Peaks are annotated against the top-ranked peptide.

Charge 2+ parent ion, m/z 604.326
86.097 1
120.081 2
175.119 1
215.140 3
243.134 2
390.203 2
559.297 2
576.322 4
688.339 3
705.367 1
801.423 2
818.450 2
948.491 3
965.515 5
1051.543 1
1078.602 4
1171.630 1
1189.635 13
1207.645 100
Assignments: 1207.65 -> prec; 965.52 -> y8; 1078.60 -> y9; 576.32 -> y5; 215.14 -> a2; 688.34 -> y6-NH3; 948.49 -> y8-NH3; 243.13 -> b2; 559.30 -> y5-NH3; 120.08 -> imm. F; 818.45 -> y7; 801.42 -> y7-NH3; 390.20 -> b3; 175.12 -> y1; 705.37 -> y6; 86.10 -> imm. L/I
Rank 1: EIFLEGTRSR (confidence 99%)
PTMs: none
Formula: C52H86N16O17
Theoretical neutral mass: 1206.6357 Da
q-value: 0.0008
Protein match: Glycerol-3-phosphate acyltransferase 1, mitochondrial (GPAM, Q9HCL2)
Protein's organism: Homo sapiens
Order taken from the database: G6-S9

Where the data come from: Organism(s): Homo sapiens. Sample details: extract: MHC class I immunoprecipitated peptides. The samples were not digested with a protease. Spectra were acquired on orbitrap.